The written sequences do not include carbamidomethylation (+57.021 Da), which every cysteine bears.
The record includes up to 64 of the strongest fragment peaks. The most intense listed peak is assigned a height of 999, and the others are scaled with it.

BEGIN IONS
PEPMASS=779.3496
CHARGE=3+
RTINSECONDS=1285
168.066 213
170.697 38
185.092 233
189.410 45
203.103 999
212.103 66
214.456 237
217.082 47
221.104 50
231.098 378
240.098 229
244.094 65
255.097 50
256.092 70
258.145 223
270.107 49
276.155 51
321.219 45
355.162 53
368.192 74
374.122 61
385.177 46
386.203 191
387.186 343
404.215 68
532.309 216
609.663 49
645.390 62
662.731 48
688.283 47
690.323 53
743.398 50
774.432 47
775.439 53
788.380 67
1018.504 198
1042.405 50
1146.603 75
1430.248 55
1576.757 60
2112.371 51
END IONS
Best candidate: TEGSEQEGENEKDEEIKQEK (fairly confident)
Mods: none | Molecular formula: C93H150N26O44 | Calculated mass: 2335.0299 Da | Intensity explained: 62% | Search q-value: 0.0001 | Protein match: RNA polymerase II-associated protein 1 (PAF1, P38351) | Position in protein: 385-404 | Taxon: Saccharomyces cerevisiae | Observed mass: 2335.027 Da
Matched peaks:
ion	m/z
a2	203.103
int SE	217.082
b2	231.098
int EN	244.094
y2-H2O	258.145
b3-H2O	270.107
y2	276.155
int DEE	374.122
y3-H2O	386.203
y3-NH3	387.186
y3	404.215
y4	532.309
y5	645.390
y6	774.432
y13²⁺	788.380
y8	1018.504
y9	1146.603

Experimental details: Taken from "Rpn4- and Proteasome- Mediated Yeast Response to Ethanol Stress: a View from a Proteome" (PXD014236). Species of origin: Saccharomyces cerevisiae. Conditions of this sample: medium: YPD. The protease here was trypsin. The data come from Q Exactive HF.